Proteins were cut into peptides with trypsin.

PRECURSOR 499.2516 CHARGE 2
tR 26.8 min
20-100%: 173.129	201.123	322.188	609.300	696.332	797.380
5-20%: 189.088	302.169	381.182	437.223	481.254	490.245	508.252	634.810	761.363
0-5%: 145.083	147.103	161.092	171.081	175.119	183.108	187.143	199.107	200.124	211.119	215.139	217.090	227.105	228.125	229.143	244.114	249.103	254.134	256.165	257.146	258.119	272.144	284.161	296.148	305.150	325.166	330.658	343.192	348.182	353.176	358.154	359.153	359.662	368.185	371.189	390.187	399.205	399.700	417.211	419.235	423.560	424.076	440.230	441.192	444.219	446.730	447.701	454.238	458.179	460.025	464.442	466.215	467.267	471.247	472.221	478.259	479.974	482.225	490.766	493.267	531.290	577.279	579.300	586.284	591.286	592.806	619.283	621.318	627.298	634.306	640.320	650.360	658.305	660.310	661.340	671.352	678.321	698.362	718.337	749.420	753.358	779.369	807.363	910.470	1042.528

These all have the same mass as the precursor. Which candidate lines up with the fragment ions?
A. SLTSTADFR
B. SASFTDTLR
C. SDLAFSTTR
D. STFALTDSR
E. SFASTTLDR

Best fit: A

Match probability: 0.99
Peaks accounted for:
int TS-CO: 161.092
a2: 173.129
y1: 175.119
int LT-CO: 187.143
int TS: 189.088
b2: 201.123
int LT: 215.139
b3-H2O: 284.161
y5-H2O++: 296.148
b3: 302.169
y5++: 305.150
y2: 322.188
b4-H2O: 371.189
y7-H2O++: 390.187
y8-H2O++: 446.730
y4-H2O: 490.245
y4: 508.252
y5-H2O: 591.286
y5: 609.300
b7-H2O: 658.305
y6-H2O: 678.321
y6: 696.332
y7-H2O: 779.369
y7: 797.380
y8: 910.470